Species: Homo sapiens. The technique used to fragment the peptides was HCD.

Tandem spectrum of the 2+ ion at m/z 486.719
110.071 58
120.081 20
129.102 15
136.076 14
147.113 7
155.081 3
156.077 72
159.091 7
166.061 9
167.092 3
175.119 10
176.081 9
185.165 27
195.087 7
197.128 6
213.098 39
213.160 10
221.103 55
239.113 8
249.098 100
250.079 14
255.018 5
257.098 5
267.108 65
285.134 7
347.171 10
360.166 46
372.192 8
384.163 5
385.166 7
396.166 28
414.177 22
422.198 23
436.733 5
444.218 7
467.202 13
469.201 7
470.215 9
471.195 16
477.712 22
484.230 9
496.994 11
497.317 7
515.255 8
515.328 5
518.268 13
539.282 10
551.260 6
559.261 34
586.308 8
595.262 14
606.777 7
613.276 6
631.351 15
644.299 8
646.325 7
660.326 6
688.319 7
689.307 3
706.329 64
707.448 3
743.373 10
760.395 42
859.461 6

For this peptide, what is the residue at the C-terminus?
That is histidine (H).

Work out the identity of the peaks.
249.10 (b(2)-H2O), 156.08 (y(1)), 267.11 (b(2)), 706.33 (y(6)), 110.07 (immonium H), 360.17 (y(3)), 213.10 (y(2)), 559.26 (y(5)), 396.17 (b(3)-H2O), 422.20 (y(7) 2+), 477.71 (p-H2O 2+), 414.18 (b(3)), 120.08 (immonium F), 471.20 (y(4)-NH3), 595.26 (b(5)-H2O), 467.20 (b(4)-H2O), 347.17 (int(FAQ)), 484.23 (int(HFAQ)), 470.22 (y(4)-H2O), 239.11 (a(2)), 195.09 (y(2)-H2O), 285.13 (int(HF)), 613.28 (b(5)), 689.31 (y(6)-NH3)

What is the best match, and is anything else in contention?
EHFAQFGH
Conf.: 99%